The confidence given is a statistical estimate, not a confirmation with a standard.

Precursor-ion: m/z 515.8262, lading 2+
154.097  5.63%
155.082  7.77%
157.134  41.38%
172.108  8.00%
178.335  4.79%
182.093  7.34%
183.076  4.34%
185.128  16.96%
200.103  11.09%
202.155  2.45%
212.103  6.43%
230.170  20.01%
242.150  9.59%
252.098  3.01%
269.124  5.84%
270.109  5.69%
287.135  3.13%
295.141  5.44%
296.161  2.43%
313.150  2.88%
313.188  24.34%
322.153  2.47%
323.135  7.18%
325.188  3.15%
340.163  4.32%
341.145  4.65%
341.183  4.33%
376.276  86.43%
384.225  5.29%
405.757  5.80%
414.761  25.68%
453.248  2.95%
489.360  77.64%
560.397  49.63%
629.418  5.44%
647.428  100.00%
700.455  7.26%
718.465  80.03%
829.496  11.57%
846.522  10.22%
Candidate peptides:
1. ALQASALK(+229.16) (confidence 0.99)
Calculated monoisotopic mass: 1029.6385 Da
Precursor error: -0.7 ppm
Bond coverage: 6 of 7
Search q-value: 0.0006
Organism: Homo sapiens
Precursor neutral mass: 1029.638 Da
Fragment ions:
647.428  y4+
376.276  y1+
718.465  y5+
489.360  y2+
560.397  y3+
157.134  a2+
414.761  y6-H2O++
313.188  b3+
230.170  intact tag
185.128  b2+
829.496  y6-NH3+
200.103  internal QA
846.522  y6+
242.150  internal LQ
172.108  internal QA-CO
700.455  y5-H2O+
269.124  internal QAS-H2O
629.418  y4-H2O+
384.225  b4+
287.135  internal QAS
453.248  b5-H2O+
296.161  b3-NH3+

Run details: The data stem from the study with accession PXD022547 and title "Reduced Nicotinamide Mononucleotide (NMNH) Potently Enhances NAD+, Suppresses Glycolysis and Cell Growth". The sample was taken from Homo sapiens. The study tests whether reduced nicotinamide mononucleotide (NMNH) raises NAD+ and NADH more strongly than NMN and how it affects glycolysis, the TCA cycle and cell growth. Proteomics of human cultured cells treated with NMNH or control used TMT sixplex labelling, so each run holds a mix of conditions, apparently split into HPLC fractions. Recorded for this sample: material: cultured cells. Proteolytic enzyme: trypsin. MS instrument: Orbitrap Fusion Lumos | fragmentation: HCD.